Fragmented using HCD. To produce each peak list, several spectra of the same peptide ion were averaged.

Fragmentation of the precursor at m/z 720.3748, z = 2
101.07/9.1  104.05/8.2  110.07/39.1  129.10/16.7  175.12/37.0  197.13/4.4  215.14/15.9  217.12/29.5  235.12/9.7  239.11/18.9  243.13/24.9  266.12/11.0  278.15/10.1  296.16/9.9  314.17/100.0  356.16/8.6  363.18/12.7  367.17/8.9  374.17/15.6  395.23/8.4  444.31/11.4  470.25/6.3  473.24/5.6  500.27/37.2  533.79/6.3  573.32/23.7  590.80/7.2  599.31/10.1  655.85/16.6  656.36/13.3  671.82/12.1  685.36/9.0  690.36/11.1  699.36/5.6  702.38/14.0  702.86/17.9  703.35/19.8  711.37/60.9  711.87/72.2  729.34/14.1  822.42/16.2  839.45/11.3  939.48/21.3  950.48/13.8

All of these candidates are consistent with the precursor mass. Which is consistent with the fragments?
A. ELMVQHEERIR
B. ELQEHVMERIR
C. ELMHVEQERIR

Final answer: A, ELMVQHEERIR.

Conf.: 0.99
Fragment annotation:
y1 +R: 175.12
y3 +RI: 444.31
y5 +EE: 702.38
y6 +H: 839.45
y8 2+ +VQ: 533.79
y9 2+ +M: 599.31
y10 2+ +L: 655.85
b2 +EL: 243.13
b3 +M: 374.17
b4 +V: 473.24
y5-NH3: 685.36
y6-NH3: 822.42
y7-NH3: 950.48
y9-NH3 2+: 590.80
b3-H2O: 356.16
a2: 215.14
precursor-H2O 2+: 711.37
precursor-NH3 2+: 711.87
QH internal: 266.12
immonium Q: 101.07
immonium M: 104.05
immonium H: 110.07
y10 2+ isotope: 656.36